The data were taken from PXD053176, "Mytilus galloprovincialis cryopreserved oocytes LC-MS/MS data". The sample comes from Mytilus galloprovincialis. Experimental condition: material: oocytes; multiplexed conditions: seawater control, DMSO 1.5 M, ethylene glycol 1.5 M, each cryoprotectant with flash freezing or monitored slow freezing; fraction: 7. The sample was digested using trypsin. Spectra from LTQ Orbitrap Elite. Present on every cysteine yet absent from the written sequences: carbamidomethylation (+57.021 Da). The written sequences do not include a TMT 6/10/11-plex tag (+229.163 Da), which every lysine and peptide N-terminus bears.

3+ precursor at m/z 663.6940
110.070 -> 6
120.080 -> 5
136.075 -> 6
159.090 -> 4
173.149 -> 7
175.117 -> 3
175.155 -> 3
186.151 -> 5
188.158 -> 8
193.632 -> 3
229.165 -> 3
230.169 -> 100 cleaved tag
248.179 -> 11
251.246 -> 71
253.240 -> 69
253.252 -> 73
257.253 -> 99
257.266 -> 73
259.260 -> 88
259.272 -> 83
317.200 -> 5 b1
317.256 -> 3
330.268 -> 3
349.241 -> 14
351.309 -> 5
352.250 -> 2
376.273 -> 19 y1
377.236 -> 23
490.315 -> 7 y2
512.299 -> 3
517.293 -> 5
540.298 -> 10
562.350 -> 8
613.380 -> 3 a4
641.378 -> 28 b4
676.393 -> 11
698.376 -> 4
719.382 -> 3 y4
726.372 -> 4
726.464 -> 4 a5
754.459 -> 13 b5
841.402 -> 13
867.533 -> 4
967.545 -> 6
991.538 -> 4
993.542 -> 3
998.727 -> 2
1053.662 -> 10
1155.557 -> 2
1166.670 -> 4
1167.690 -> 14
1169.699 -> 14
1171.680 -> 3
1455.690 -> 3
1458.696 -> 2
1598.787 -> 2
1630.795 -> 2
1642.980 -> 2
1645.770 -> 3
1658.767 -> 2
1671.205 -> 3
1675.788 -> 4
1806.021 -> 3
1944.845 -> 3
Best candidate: SPLNLIVSGCNDNK, probability 0.90
Chemical formula: C79[13C]8H147N21[15N]2O27S | Precursor mass error: -8.3 ppm | Share of listed intensity explained: 18% | Bonds covered: 6 of 13 | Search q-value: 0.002 | From protein: polyribonucleotide nucleotidyltransferase (MGAL_10B011265, A0A8B6GQH5) | Protein positions: 211-224 | Neutral mass: 1988.060 Da